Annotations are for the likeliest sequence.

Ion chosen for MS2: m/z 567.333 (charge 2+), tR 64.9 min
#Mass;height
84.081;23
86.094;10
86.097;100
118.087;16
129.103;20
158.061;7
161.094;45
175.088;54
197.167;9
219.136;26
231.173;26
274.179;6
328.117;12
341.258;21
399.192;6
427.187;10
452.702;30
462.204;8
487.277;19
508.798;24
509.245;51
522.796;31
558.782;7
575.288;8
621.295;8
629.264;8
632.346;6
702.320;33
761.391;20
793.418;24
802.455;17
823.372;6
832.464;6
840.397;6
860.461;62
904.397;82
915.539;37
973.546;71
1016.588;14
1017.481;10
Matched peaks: 84.081 -> K-NH3 immonium | 86.097 -> L/I immonium | 118.087 -> y(1)+ | 219.136 -> y(2)+ | 341.258 -> b(3)+ | 462.204 -> internal PYSN | 508.798 -> b(9)++ | 575.288 -> internal PYSNI | 793.418 -> y(7)+ | 802.455 -> b(7)+ | 915.539 -> b(8)+ | 1016.588 -> b(9)+
Potential peptides:
#1 KVLPYSNITV (high, 90%)
Modifications: none
Molecular formula: C53H88N12O15
Intensity explained: 32%
Cleavages seen: 4 of 9
Source protein: Msx2-interacting protein (SPEN, Q96T58)
Taxon: Homo sapiens
Neutral mass: 1132.651 Da
Order taken from the database: K1-L3, P4-N7

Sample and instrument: The sample material stems from Homo sapiens. Sample details: run type: fraction series; strain: SK-N-MC expressing HLA-A*02:01; material: cells; health: Ewing sarcoma; treatment: interferon gamma; dose: 100 IU/mL; time: 24 h; extract: HLA class I peptides (bb7.2 immunoprecipitation); fraction: 1. The experiment did not involve protease digestion of the sample. Fragmentation: HCD; instrument: Orbitrap Fusion.